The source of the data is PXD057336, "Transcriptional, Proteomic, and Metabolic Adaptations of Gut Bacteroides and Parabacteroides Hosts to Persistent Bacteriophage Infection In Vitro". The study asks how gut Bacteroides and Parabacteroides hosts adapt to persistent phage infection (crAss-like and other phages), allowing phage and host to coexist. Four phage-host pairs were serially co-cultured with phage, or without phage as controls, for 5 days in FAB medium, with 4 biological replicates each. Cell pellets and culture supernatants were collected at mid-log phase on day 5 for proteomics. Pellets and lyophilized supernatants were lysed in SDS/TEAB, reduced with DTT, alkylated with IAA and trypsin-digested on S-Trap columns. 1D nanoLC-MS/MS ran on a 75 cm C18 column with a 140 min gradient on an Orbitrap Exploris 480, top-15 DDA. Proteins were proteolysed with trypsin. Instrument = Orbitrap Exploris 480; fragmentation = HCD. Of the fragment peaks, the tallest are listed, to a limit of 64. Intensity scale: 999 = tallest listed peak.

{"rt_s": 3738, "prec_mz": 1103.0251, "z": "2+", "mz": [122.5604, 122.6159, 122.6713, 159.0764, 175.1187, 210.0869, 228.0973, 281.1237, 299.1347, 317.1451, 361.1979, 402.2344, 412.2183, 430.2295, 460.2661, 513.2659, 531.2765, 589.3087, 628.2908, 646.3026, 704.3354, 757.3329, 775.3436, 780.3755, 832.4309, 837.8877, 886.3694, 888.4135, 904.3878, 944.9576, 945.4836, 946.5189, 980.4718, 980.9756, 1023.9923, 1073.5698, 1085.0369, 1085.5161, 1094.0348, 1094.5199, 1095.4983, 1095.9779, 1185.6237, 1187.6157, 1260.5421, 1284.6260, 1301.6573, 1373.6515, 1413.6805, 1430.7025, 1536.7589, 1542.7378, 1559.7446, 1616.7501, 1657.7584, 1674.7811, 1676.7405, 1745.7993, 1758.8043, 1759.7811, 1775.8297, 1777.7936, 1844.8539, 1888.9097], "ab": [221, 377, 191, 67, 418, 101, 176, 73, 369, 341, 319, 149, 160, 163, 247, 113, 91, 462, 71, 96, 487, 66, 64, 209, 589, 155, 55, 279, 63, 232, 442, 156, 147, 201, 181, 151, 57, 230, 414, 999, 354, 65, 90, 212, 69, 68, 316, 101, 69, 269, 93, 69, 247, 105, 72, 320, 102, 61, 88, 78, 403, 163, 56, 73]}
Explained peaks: b2 (159.0764), y1 (175.1187), b3-H2O (228.0973), b4-H2O (299.1347), b4 (317.1451), y2 (361.1979), a5 (402.2344), b5-H2O (412.2183), b5 (430.2295), y3 (460.2661), b6-H2O (513.2659), b6 (531.2765), y4 (589.3087), b7-H2O (628.2908), b7 (646.3026), y5 (704.3354), b8-H2O (757.3329), b8 (775.3436), y12²⁺ (780.3755), y6 (832.4309), y13²⁺ (837.8877), y14²⁺ (888.4135), b9 (904.3878), y15²⁺ (944.9576), y16²⁺ (980.4718), y16²⁺ iso1 (980.9756), y17²⁺ (1023.9923), y8 (1073.5698), precursor-NH3²⁺ (1094.5199), y9 (1187.6157), b12 (1260.5421), y10-NH3 (1284.6260), y10 (1301.6573), y11-NH3 (1413.6805), y11 (1430.7025), y12 (1559.7446), b15 (1616.7501), y13-NH3 (1657.7584), y13 (1674.7811), y14-NH3 (1758.8043), y14 (1775.8297), b17 (1844.8539), y15 (1888.9097)
Candidate sequences:
1) GTSALTDEENNQIKDEVWR: very high
Modifications: none
Formula: C92H145N27O36
Matched intensity: 73%
Bonds covered: 17 of 18